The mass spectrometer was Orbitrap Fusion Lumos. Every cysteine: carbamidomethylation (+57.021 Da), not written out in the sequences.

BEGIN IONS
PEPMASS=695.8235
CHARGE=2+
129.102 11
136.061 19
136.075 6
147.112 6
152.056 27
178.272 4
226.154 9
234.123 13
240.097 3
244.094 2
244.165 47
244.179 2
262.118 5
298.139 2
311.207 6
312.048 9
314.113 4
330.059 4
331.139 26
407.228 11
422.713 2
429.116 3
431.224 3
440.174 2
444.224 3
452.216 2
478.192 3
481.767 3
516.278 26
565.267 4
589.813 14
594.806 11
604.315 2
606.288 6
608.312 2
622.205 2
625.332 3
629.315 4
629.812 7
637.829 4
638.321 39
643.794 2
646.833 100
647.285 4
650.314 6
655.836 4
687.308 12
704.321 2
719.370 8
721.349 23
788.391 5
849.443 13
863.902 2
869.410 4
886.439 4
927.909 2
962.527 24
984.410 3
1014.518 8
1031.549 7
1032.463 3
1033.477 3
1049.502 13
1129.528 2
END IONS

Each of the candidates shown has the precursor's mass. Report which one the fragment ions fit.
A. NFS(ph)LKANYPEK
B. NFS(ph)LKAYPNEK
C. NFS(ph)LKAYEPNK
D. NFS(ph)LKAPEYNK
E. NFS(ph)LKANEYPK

E fits best. b and y ions with a match: 10 for A, 10 for B, 11 for C, 10 for D and 13 for E.

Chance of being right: 99%
Fragment matches: 129.102 (y1-H2O), 136.075 (immonium Y), 147.112 (y1), 226.154 (y2-H2O), 234.123 (a2), 244.094 (int NE), 244.165 (y2), 262.118 (b2), 331.139 (b3-H3PO4), 407.228 (y3), 429.116 (b3), 444.224 (b4-H3PO4), 478.192 (int ANEY), 481.767 (y8 2+), 516.278 (y9-H3PO4 2+), 565.267 (y9 2+), 589.813 (y10-H3PO4 2+), 646.833 (precursor-H3PO4 2+), 650.314 (y5), 687.308 (precursor-NH3 2+), 704.321 (y6-NH3), 721.349 (y6), 849.443 (y7), 886.439 (b8-H3PO4), 962.527 (y8), 984.410 (b8), 1031.549 (y9-H3PO4), 1049.502 (b9-H3PO4), 1129.528 (y9)